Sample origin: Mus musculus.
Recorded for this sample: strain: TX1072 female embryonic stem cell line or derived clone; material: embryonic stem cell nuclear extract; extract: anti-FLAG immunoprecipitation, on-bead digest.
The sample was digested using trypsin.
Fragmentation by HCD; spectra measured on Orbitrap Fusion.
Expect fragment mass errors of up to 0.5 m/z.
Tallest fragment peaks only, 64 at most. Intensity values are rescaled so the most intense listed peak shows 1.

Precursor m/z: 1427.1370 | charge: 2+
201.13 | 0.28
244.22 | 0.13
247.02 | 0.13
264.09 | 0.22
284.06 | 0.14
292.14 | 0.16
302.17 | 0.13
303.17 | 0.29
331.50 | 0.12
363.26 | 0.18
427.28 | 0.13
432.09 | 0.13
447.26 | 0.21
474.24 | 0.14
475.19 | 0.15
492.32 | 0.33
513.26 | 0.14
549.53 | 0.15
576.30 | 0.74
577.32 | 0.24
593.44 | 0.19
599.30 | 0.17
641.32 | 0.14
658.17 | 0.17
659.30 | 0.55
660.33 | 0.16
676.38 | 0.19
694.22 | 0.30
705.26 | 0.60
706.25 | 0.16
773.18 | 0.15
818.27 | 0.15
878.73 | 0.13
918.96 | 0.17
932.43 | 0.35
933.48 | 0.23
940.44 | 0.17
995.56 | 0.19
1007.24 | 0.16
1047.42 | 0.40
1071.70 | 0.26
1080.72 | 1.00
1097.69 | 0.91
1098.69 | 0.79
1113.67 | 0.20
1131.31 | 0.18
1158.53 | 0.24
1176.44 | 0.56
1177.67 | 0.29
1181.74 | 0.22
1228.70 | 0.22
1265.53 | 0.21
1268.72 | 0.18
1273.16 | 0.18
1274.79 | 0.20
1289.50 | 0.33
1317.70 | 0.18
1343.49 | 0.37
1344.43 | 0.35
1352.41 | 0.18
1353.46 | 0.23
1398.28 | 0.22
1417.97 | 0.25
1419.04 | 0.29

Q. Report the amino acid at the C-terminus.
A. Arginine, symbol R.

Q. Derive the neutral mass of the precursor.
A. Evaluating 2 × (m/z − 1.00728) gives 2852.259 Da.

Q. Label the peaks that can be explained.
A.
ion	m/z
y2 +QR	303.17
y3 +E	432.09
y5 +GS	576.30
y6 +E	705.26
y7 +L	818.27
y8 +N	932.43
y9 +D	1047.42
y10 +E	1176.44
y11 +L	1289.50
y20(2+)	1080.72
y21(2+) +T	1131.31
y22(2+) +T	1181.74
b2 +QY	292.14
b3 +A	363.26
b4 +E	492.32
b5 +T	593.44
b6 +T	694.22
y10-H2O	1158.53
b4-H2O	474.24
b4-NH3	475.19
b6-H2O	676.38
a2	264.09
y5+i	577.32
y6+i	706.25
y8+i	933.48

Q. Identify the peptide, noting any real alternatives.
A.
  QYAETTPLDGTDGSQLEDNLEGSEQR	99%